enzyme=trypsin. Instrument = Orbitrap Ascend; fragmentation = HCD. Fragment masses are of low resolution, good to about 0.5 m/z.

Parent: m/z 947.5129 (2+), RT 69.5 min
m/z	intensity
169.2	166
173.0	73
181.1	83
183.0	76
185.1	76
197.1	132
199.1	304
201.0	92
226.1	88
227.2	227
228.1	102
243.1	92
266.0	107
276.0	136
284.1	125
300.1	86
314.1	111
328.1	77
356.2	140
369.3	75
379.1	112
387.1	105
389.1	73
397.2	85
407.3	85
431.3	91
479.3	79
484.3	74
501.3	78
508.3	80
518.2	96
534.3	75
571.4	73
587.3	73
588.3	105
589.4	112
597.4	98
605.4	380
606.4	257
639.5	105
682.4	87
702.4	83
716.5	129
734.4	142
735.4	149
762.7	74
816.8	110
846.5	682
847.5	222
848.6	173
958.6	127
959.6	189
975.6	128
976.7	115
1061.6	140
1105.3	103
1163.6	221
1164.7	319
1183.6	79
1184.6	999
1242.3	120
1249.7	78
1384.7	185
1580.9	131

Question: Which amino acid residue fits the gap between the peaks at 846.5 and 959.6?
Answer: The two peaks differ by 113.1; this matches leucine or isoleucine (L/I), residue mass 113.1.

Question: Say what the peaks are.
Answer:
* 173.0 = a(2)
* 183.0 = b(2)-18
* 201.0 = b(2)
* 284.1 = y(2)-18
* 314.1 = b(3)
* 389.1 = y(3)
* 571.4 = y(5)-18
* 589.4 = y(5)
* 597.4 = b(6)
* 682.4 = a(7)
* 846.5 = y(7)
* 847.5 = y(7)+i
* 959.6 = y(8)
* 1184.6 = y(10)
* 1384.7 = y(12)
* 1580.9 = y(14)

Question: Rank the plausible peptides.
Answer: EALPVSLPQIPC[Carbamidomethyl]LSSFK[Label:13C(6)15N(2)]
Probability correct: 99%
Alternatives: none close

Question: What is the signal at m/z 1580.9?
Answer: m/z 1580.9, ion y(14), the last 14 residues (PVSLPQIPCLSSFK), charge 1+.

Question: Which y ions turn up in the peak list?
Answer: y3, y5, y7, y8, y10, y12 and y14.